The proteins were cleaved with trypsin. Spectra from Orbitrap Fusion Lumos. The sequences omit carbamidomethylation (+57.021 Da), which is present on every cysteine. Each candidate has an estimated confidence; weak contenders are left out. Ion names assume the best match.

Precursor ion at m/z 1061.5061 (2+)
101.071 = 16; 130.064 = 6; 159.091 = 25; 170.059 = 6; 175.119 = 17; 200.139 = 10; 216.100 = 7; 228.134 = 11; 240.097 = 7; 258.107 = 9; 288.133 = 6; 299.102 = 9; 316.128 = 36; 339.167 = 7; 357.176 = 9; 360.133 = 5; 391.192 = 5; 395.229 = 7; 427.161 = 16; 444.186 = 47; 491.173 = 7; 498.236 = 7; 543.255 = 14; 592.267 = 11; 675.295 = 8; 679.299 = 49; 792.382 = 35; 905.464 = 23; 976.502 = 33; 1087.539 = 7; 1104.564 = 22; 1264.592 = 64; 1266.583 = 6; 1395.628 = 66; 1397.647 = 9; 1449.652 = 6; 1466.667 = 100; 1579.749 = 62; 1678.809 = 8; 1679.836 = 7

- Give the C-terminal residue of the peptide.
  Arginine [R].

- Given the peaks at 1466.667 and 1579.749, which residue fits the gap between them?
  With a residue mass of 113.084, leucine or isoleucine (L/I) matches the gap of 113.082.

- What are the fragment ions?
  175.119	y1 +R
391.192	y3 +SE
592.267	y5 +SN
679.299	y6 +S
792.382	y7 +I
905.464	y8 +I
976.502	y9 +A
1104.564	y10 +Q
1264.592	y11 +C
1395.628	y12 +M
1466.667	y13 +A
1579.749	y14 +L
1678.809	y15 +V
316.128	b2 +WE
444.186	b3 +Q
543.255	b4 +V
1087.539	y10-NH3
1449.652	y13-NH3
427.161	b3-NH3
288.133	a2
200.139	int(QV-CO)
228.134	int(QV)
240.097	int(EQ-H2O)
258.107	int(EQ)
339.167	int(EQV-H2O)
357.176	int(EQV)
360.133	int(CQA)
491.173	int(AMCQ)
101.071	immonium Q
159.091	immonium W

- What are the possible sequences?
  WEQVLAMCQAIISSNSER
ID confidence: near certain, 99%

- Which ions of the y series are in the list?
  y1, y3, y5, y6, y7, y8, y9, y10, y11, y12, y13, y14 and y15.

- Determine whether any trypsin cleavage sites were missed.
  No.